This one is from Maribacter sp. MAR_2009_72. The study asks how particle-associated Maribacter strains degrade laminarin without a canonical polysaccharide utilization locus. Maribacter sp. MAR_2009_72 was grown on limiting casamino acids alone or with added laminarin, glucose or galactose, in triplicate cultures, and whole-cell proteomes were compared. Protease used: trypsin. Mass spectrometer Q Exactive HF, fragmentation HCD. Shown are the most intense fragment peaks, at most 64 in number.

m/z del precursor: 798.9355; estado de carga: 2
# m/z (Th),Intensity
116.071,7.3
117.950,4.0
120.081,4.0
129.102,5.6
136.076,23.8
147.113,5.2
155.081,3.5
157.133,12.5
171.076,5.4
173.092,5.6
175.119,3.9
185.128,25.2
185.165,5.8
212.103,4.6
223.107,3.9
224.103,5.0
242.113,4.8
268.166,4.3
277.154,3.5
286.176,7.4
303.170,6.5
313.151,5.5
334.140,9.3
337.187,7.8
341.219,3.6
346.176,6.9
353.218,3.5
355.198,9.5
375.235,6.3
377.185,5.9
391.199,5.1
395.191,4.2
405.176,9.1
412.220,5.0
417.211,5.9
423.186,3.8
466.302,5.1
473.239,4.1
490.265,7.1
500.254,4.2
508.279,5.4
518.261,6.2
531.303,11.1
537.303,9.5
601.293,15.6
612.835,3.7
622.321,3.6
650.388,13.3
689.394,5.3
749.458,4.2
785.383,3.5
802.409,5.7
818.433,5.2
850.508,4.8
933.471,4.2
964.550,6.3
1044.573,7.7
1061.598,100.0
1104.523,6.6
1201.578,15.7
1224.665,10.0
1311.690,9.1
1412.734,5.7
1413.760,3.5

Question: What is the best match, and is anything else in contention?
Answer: IATSYPNTVLNYLK
P(correct): 0.99
Alternatives: none

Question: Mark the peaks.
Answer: 147.113 y1, 537.303 y4, 650.388 y5, 749.458 y6, 850.508 y7, 964.550 y8, 1061.598 y9, 531.303 y9 2+, 1224.665 y10, 612.835 y10 2+, 1311.690 y11, 1412.734 y12, 185.128 b2, 286.176 b3, 129.102 y1-H2O, 1044.573 y9-NH3, 268.166 b3-H2O, 355.198 b4-H2O, 518.261 b5-H2O, 157.133 a2, 155.081 int(AT-H2O), 173.092 int(AT), 212.103 int(PN), 277.154 int(YL), 313.151 int(PNT), 391.199 int(LNY), 412.220 int(PNTV), 423.186 int(ATSY), 490.265 int(VLNY), 136.076 imm. Y